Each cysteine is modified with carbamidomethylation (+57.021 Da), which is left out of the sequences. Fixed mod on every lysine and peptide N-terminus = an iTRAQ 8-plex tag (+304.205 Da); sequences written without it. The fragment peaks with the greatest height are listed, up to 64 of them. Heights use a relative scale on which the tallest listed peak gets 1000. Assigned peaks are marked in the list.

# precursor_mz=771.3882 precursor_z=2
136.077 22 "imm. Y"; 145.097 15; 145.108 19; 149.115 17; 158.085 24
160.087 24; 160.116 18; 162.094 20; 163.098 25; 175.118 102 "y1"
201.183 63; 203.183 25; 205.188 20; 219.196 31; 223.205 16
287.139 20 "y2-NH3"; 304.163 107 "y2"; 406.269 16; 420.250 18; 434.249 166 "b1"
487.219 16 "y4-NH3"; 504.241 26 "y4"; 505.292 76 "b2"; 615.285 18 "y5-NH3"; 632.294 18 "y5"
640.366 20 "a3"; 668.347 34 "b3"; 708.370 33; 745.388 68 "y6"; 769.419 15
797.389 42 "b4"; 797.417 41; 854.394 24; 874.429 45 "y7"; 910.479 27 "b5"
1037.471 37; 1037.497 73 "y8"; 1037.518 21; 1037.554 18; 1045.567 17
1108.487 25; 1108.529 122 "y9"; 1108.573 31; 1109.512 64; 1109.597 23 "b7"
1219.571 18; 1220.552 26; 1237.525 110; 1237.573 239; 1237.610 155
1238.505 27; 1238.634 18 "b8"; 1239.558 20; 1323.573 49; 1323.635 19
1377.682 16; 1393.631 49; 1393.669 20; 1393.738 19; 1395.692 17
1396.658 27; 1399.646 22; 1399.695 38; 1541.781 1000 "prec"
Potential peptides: {"EAYELQAEER": 0.99}
Modifications: only the fixed ones; Precursor mass error: -3.7 ppm; Neutral mass: 1540.762 Da; Residues the ladder does not order: none

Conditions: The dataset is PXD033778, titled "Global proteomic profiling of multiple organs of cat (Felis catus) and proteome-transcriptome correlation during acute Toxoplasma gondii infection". Material from Felis catus was analysed. Digestion enzyme: trypsin. Instrument | TripleTOF 5600.